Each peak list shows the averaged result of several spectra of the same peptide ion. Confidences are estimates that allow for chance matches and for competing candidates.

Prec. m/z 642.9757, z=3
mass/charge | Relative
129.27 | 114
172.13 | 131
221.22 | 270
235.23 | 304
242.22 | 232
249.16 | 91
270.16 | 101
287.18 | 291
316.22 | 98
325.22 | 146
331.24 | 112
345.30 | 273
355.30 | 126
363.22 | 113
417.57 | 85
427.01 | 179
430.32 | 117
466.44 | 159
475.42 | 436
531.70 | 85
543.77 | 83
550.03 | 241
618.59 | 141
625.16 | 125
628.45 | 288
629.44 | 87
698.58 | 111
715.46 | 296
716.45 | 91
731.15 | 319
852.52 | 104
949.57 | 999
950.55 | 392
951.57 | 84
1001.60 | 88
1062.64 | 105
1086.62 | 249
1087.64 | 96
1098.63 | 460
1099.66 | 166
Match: GNDMNFSVIPHSPADIGR (confidence 99%)
PTMs: none
Formula: C82H127N25O27S
Theoretical neutral mass: 1925.9054 Da
Identified fragments: {"172.13": "b2", "270.16": "b3-17", "287.18": "b3", "345.30": "y3", "355.30": "y10(3+)", "427.01": "y8(2+)", "475.42": "y9(2+)", "531.70": "y10(2+)", "625.16": "y12(2+)", "628.45": "y6", "629.44": "y6 isotope", "698.58": "y13(2+)", "715.46": "y7", "716.45": "y7 isotope", "852.52": "y8", "949.57": "y9", "950.55": "y9 isotope", "1062.64": "y10"}

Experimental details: Source organism: Zea mays. Frag. method: HCD. Expect fragment mass errors of up to 0.5 m/z.